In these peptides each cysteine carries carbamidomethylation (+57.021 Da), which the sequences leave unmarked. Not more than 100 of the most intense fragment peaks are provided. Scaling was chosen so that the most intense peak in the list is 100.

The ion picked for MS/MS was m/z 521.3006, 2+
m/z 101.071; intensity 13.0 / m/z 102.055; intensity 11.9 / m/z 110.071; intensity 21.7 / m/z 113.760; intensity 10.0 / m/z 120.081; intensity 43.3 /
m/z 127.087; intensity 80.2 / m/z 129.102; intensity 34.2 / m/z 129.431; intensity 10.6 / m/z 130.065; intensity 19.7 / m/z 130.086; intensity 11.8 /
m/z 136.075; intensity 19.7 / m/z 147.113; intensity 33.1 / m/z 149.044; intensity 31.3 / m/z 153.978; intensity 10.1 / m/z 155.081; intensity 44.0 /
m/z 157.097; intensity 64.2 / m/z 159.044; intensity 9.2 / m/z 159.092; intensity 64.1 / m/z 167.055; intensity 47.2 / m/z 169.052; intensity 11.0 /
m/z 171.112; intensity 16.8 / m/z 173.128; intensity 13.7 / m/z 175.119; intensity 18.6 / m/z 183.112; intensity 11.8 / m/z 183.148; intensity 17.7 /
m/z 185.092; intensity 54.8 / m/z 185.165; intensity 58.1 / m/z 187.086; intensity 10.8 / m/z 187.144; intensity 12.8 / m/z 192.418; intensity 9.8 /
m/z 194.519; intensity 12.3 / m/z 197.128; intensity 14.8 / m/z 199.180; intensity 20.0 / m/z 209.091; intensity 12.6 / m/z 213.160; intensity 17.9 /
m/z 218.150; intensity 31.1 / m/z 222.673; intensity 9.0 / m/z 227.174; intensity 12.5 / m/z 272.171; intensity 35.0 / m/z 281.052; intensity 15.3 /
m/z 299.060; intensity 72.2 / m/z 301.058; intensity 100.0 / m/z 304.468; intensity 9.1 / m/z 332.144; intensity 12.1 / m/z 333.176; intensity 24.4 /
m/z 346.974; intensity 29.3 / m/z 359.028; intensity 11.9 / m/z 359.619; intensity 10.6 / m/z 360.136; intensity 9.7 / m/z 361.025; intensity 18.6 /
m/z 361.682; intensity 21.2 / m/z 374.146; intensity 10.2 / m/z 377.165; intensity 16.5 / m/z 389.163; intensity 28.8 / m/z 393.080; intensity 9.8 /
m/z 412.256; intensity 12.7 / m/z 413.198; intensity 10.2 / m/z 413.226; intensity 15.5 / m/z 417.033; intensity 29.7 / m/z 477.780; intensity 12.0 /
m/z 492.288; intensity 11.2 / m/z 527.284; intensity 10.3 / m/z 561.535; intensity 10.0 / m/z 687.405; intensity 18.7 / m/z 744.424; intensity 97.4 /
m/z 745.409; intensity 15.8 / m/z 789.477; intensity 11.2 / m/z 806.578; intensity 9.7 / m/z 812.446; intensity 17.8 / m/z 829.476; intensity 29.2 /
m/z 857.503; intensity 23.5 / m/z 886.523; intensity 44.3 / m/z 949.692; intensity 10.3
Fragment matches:
147.113 y1
218.150 y2
333.176 y3
687.405 y7
744.424 y8
857.503 y9
477.780 y10^2+
185.092 b2
129.102 y1-18
130.086 y1-17
157.097 a2
Suggested sequence: SPLGGALIDAK, 99%
Calculated monoisotopic mass: 1040.5866 Da | Mass error: +0.0 ppm | Bonds covered: 7 of 10 | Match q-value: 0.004 | Taxon: Mycobacterium tuberculosis | Specificity: one end was not made by the enzyme | Order taken from the database: G5-I8

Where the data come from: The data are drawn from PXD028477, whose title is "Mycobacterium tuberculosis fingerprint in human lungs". The study covers Homo sapiens and Mycobacterium tuberculosis H37Rv. The sample: material: exhaled breath condensate; extract: total protein, trypsin digest. Digestion enzyme: trypsin. Mass spectrometer used: Q Exactive HF-X.